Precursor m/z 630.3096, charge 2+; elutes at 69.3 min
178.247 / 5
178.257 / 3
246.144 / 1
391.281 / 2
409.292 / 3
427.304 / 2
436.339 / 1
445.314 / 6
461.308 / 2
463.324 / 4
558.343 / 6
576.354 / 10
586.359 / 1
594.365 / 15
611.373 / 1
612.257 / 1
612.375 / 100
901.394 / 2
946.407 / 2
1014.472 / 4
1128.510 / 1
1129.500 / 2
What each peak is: y2 +NL (246.144), y8 (946.407), b8 (901.394), b9 +I (1014.472), b10 +N (1128.510)
Top hit: SLIDDNNEINL
ID confidence: 90%
Lower-ranked matches: none in contention
Share of listed intensity explained: 6% | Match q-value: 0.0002 | Source protein: Serine/threonine-protein kinase 33 (STK33, Q9BYT3) | Protein positions: 249-259 | Species: Homo sapiens | Order taken from the database: S1-I3, D4-E8

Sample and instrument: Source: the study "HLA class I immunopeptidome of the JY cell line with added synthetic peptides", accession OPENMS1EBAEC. The sample material stems from Homo sapiens. Experimental condition: strain: JY cell line. Which protease was used? None; the peptides were measured undigested. Fragmented by CID.